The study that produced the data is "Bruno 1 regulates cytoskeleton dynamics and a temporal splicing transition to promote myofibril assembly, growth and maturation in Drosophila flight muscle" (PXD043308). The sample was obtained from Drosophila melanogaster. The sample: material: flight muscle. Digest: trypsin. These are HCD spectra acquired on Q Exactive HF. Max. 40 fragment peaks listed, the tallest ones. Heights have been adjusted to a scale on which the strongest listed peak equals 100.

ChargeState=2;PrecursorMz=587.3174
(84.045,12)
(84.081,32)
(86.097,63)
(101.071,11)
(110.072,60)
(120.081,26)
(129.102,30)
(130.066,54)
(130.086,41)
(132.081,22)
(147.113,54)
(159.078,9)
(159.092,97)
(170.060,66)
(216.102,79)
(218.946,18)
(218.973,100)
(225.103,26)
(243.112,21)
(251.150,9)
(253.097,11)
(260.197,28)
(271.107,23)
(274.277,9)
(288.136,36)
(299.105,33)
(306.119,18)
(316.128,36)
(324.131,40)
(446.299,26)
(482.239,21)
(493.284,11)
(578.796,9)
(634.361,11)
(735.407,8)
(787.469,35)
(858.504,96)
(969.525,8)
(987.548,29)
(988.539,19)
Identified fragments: {"Imm-E-H2O": 84.045, "Imm-K-NH3": 84.081, "Imm-L/I": 86.097, "Imm-Q": 101.071, "y1-H2O+": 129.102, "y1-NH3+": 130.086, "y1+": 147.113, "Imm-W": 159.092, "y2+": 260.197, "a2+": 288.136, "b2+": 316.128, "y4+": 446.299, "y8+": 787.469, "y9+": 858.504, "y10+": 987.548}
Peptide candidates:
1. WEAGGQVSVIK [99%]
Error: +1.1 ppm
Bonds covered: 6 of 10
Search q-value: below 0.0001
Measured neutral mass: 1172.620 Da